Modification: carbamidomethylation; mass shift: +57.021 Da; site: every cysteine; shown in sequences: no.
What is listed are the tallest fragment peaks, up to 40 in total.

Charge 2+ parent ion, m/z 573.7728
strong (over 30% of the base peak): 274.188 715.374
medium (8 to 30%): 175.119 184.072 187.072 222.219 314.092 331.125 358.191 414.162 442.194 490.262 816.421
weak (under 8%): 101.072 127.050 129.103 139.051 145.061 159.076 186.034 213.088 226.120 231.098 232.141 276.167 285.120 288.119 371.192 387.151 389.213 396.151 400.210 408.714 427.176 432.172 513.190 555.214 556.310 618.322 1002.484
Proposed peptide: GSGETPQTDVR
How sure: secure, 99%
Formula: C45H75N15O20
Mass error: -0.2 ppm
Intensity explained: 77%
Bonds covered: 8 of 10
Species: Homo sapiens
Neutral mass: 1145.531 Da
Order not fixed by the main ion series: G1-S2, G3-E4
Explained peaks:
imm. Q 101.072
b2-H2O 127.050
b2 145.061
internal-GE-CO 159.076
y1 175.119
b3-H2O 184.072
internal-GE 187.072
internal-ET-H2O 213.088
internal-PQ 226.120
internal-ET 231.098
y2 274.188
internal-GET 288.119
b4 331.125
y6^2+ 358.191
y3 389.213
y7^2+ 408.714
b5-H2O 414.162
b5 432.172
internal-PQTD 442.194
y4 490.262
y5 618.322
y6 715.374
y7 816.421
y9 1002.484

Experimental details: Source species: Homo sapiens. Conditions of this sample: material: bladder tissue; method: LC-MS/MS, Q Exactive HF. Peptide fragmentation: HCD.